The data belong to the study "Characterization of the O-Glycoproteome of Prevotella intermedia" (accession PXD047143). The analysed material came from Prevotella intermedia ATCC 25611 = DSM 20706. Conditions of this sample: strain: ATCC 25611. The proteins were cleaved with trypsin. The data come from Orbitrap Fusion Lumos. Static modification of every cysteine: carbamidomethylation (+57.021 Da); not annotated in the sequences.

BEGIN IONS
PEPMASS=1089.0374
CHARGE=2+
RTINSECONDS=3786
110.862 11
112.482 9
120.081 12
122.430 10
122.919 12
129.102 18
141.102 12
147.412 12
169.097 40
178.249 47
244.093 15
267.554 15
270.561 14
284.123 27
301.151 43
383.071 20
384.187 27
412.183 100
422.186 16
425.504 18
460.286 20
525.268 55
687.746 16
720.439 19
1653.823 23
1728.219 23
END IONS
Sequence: (+26.02)-AADQLFDDFFFNFIANKK - 40%; alternatively anything else - 60%
Precursor neutral mass: 2176.060 Da
Assigned peaks: 460.286 y4, 720.439 y6, 169.097 b2, 284.123 b3, 412.183 b4, 525.268 b5, 129.102 y1-18, 141.102 a2, 384.187 a4, 244.093 int(DQ), 120.081 Imm-F